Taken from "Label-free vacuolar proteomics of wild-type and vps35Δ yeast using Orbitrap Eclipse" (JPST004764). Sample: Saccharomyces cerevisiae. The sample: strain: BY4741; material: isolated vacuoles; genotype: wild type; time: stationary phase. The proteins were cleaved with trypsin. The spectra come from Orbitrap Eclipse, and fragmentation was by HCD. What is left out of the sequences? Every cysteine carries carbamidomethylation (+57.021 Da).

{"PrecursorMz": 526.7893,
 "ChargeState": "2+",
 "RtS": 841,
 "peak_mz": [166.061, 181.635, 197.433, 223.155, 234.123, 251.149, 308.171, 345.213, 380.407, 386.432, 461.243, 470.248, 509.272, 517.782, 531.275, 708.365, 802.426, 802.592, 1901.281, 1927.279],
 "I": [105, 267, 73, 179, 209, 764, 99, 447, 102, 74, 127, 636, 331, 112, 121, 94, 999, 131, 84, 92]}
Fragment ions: y(3) +PTK (345.213) | y(5) +GE (531.275) | y(8) +GTL (802.426) | y(9)(2+) +H (470.248) | b(2) +LH (251.149) | b(3) +G (308.171) | b(7) (708.365) | y(9)-H2O(2+) (461.243) | a(2) (223.155) | precursor-H2O(2+) (517.782)
Proposed peptides:
#1 LHGTLGEPTK (firm)
PTMs: none | Chemical formula: C46H77N13O15 | Calculated mass: 1051.5662 Da | Precursor error: -2.1 ppm | Matched intensity: 71% | Cleavages seen: 5 of 9 | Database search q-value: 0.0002 | Protein: Aminopeptidase Y (APE3, P37302) | Position in protein: 243-252 | Precursor neutral mass: 1051.564 Da | Termini: one end was not made by the enzyme | Order taken from the database: T4-L5, G6-E7, P8-K10